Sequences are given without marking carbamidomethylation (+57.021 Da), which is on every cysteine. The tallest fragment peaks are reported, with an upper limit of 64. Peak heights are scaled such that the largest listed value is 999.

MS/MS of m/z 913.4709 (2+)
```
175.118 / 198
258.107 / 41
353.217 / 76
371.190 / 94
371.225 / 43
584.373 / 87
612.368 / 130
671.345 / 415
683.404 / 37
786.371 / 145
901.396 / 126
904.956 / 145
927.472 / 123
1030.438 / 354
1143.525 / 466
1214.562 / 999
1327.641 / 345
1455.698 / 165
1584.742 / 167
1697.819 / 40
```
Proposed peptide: KLEQIALEDDYFVSR
Posterior probability: 0.99
Mods: none
Theoretical neutral mass: 1824.9258 Da
Error: +0.8 ppm
Matched intensity: 97%
Backbone bonds with an ion: 11 of 14
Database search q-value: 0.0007
Order not shown by the fragments: Y11-S14
Ion assignments:
ion	m/z
y10	1214.562
y9	1143.525
y5	671.345
y8	1030.438
y11	1327.641
y1	175.118
y13	1584.742
y12	1455.698
precursor-17^2+	904.956
y6	786.371
b5	612.368
y7	901.396
LEQ internal	371.190
a5	584.373
b3-18	353.217
b3	371.225
EQ internal	258.107
y14	1697.819
b6	683.404

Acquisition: Digest: trypsin. The instrument used was Q Exactive.